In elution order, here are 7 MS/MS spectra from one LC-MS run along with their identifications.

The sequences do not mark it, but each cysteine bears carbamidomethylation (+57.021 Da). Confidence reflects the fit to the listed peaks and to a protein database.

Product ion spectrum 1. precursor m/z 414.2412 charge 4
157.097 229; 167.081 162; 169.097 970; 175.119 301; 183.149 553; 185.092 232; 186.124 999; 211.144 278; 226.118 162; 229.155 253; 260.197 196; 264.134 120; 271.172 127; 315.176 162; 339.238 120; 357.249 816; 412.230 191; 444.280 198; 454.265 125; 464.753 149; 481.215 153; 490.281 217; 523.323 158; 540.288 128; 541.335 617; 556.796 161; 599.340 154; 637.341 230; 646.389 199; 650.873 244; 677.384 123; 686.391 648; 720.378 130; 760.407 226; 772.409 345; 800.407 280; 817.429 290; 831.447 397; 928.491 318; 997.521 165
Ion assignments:
y2 +LK 260.197
y3 +P 357.249
y4 +S 444.280
y5 +P 541.335
y5²⁺ 271.172
y11²⁺ 650.873
y12²⁺ +A 686.391
y13³⁺ +P 490.281
b2 +GK 186.124
y3-H2O 339.238
y5-H2O 523.323
b2-NH3 169.097
int PS-CO 157.097
int PS-H2O 167.081
int PL-CO 183.149
int PS 185.092
int PL 211.144
int PQ 226.118
int ASR 315.176
int PASR 412.230
int PASRPQ 637.341
Sequence: GKPASRPQYKPSPLK [99%]

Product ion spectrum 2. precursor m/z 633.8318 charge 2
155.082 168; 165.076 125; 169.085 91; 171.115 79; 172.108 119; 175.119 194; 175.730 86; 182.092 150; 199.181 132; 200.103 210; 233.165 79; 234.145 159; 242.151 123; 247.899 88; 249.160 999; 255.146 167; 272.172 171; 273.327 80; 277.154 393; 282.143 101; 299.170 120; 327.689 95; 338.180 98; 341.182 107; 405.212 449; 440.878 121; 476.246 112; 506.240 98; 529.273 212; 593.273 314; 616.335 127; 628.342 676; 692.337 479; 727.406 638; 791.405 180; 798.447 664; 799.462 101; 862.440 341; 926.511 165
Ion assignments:
y1 +R 175.119
y2 +P 272.172
y4 +SM(ox) 506.240
y5 +S 593.273
y6 +V 692.337
y7 +V 791.405
y8 +A 862.440
b2 +YL 277.154
b3 +Q 405.212
b4 +A 476.246
y2-NH3 255.146
y5-CH4SO 529.273
y6-CH4SO 628.342
y7-CH4SO 727.406
y8-CH4SO 798.447
a2 249.160
int AV 171.115
int QA-CO 172.108
int QA 200.103
int LQ 242.151
int QAV 299.170
Sequence: YLQAVVSSM(ox)PR [99%]

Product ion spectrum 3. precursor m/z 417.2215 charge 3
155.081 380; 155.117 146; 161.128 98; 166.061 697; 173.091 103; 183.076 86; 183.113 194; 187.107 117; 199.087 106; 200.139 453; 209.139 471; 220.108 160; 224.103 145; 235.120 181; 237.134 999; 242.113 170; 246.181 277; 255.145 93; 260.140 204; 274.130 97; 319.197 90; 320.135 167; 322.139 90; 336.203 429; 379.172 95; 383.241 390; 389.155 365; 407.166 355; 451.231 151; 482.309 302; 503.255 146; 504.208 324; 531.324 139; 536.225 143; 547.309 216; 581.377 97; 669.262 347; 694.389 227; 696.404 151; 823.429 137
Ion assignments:
y4 531.324
y5 +Y 694.389
y6 +E 823.429
y8-NH3²⁺ 503.255
a2 200.139
Sequence: NLQAEYDRLK [90%]

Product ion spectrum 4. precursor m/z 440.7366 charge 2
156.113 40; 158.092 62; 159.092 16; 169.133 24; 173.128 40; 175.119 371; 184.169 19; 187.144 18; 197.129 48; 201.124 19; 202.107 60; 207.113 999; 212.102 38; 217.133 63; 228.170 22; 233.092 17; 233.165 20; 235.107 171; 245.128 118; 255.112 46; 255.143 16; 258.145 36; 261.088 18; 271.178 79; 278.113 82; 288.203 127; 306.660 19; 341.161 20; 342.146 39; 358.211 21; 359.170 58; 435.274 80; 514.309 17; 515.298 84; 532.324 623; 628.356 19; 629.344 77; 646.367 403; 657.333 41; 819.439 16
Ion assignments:
y1 +R 175.119
y2 +L 288.203
y3 +F 435.274
y4 +P 532.324
y5 +N 646.367
b2 +AY 235.107
y1-NH3 158.092
y2-NH3 271.178
y4-H2O 514.309
y4-NH3 515.298
y5-NH3 629.344
a2 207.113
int NP 212.102
int PF-CO 217.133
int PF 245.128
int YN 278.113
int PFL 358.211
int NPF 359.170
Sequence: AYNPFLR [99%]

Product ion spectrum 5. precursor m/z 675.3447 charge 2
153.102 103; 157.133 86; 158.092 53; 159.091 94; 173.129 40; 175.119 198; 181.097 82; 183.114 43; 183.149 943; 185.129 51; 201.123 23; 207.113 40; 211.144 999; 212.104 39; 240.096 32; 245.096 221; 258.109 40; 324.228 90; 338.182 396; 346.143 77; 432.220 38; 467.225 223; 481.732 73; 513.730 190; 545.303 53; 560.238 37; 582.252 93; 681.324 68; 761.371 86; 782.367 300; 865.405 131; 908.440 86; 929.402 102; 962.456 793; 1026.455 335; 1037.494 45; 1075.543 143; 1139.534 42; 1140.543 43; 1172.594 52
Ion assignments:
y1 +R 175.119
y2 +Y 338.182
y3 +E 467.225
y4 +D 582.252
y5 +V 681.324
y6 +T 782.367
y7 +M(ox) 929.402
y8 +P 1026.455
y8²⁺ 513.730
y9 +L 1139.534
b2 +IP 211.144
b3 +L 324.228
y1-NH3 158.092
y7-CH4SO 865.405
y8-CH4SO 962.456
y8-CH4SO²⁺ 481.732
y9-CH4SO 1075.543
y10-CH4SO 1172.594
a2 183.149
int TV-CO 173.129
int TV-H2O 183.114
int TV 201.123
int PM(ox) 245.096
int PM(ox)T 346.143
int PM(ox)TVD 560.238
y9 13C 1140.543
Sequence: IPLPM(ox)TVDEYR [99%]

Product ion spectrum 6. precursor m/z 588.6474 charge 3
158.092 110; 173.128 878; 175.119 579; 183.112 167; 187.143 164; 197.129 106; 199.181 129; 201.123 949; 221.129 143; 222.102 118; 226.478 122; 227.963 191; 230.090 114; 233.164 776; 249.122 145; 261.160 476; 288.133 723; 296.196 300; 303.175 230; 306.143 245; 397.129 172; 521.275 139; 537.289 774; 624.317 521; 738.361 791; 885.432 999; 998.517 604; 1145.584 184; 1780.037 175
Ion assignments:
y1 +R 175.119
y2 +Q 303.175
y4 +PH 537.289
y5 +S 624.317
y6 +N 738.361
y7 +F 885.432
y8 +L 998.517
y9 +F 1145.584
b2 +IS 201.123
y1-NH3 158.092
b2-H2O 183.112
b3-H2O 296.196
a2 173.128
int TF-CO 221.129
int LF-CO 233.164
int TF 249.122
int LF 261.160
int FGT-H2O 288.133
int FGT 306.143
Sequence: ISLFGTFLFNSPHQR [99%]

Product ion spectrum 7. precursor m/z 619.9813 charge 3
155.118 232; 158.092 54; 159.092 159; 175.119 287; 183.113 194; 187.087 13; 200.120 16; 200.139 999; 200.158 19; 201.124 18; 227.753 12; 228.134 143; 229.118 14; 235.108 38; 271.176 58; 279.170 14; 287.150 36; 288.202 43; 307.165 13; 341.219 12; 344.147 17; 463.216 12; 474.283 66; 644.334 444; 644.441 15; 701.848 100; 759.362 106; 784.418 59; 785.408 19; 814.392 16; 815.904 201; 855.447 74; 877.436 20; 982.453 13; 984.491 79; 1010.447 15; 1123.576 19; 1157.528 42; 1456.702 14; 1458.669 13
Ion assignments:
y1 +R 175.119
y2 +L 288.202
y3 +W 474.283
y5 +YF 784.418
y6 +A 855.447
y7 +E 984.491
y9²⁺ +FR 644.334
y10²⁺ +D 701.848
y11²⁺ +D 759.362
y12²⁺ +L 815.904
b2 +NI 228.134
b3 +L 341.219
y1-NH3 158.092
y2-NH3 271.176
y8-NH3 1123.576
a2 200.139
int LD-CO 201.124
int LD 229.118
int AY 235.108
int LDD 344.147
imm(W) 159.092
Sequence: NILDDFREAYFWLR [99%]

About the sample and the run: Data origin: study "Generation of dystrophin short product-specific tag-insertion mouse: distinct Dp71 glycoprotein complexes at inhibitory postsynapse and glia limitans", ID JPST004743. Sample origin: Mus musculus. The study built a mouse with a hemagglutinin (HA) tag inserted specifically into the short dystrophin product Dp71, to follow native Dp71 expression in the brain. Anti-HA pull-downs were used to find Dp71 binding partners in synaptic and glial complexes. The one run deposited comes from the tag-insertion (transgenic) mouse. Digested with trypsin. MS/MS on Q Exactive, fragmentation by HCD.